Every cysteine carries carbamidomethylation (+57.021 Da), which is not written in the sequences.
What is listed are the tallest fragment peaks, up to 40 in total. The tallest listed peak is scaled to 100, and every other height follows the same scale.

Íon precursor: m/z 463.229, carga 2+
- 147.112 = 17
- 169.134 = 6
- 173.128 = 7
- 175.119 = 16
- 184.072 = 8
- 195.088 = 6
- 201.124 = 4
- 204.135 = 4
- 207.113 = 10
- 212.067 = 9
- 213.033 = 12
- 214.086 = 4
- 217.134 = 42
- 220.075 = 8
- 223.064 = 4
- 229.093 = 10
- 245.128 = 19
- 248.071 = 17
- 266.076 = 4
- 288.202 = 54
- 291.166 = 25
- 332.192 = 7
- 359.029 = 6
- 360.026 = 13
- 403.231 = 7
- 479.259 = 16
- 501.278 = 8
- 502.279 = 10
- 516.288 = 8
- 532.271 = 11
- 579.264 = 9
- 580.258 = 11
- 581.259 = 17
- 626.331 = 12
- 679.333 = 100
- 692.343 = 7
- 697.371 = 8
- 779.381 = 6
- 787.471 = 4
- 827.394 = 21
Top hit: NNAFFNAK
Probability correct: 0.90
Modifications: none | Elemental formula: C42H60N12O12 | Cleavages seen: 5 of 7 | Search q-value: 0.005 | Protein's organism: Caenorhabditis elegans | Neutral mass: 924.443 Da | Stretches of unproven order: N6-A7
Marked peaks:
147.112,y(1)
201.124,y(2)-NH3
212.067,b(2)-NH3
229.093,b(2)
332.192,y(3)
479.259,y(4)
626.331,y(5)
697.371,y(6)

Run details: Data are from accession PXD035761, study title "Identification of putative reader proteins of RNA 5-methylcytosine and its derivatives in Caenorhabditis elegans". The sample analysed here came from Caenorhabditis elegans. Proteolytic enzyme: trypsin. Instrument: Q Exactive. The peak lists were processed by MaxQuant, which moves fragments of known charge to their 1+ m/z.